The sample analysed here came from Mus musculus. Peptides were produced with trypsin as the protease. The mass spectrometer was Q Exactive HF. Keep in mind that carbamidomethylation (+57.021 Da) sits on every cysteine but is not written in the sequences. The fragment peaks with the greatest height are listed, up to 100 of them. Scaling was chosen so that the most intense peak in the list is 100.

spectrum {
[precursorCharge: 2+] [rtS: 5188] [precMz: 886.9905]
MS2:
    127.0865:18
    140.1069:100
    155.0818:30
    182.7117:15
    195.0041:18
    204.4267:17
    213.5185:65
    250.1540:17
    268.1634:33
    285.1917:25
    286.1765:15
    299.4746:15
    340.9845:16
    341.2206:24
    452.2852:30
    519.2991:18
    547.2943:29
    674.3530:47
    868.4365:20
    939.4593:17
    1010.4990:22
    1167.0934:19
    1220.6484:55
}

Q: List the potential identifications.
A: GPLK[Propionyl]TPIAAGHPSMNLL (good)

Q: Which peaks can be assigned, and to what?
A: a2 127.0865; b2 155.0818; b3-H2O 250.1540; b3 268.1634; int(K[Propionyl]T) 286.1765; b4 452.2852; int(PIAAGH) 547.2943; y6 674.3530; y8 868.4365; y9 939.4593; y10 1010.4990; y12 1220.6484

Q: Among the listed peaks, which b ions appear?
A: b2, b3 and b4.

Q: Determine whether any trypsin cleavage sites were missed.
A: Missed cleavages: none.

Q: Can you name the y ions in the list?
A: y6, y8, y9, y10 and y12.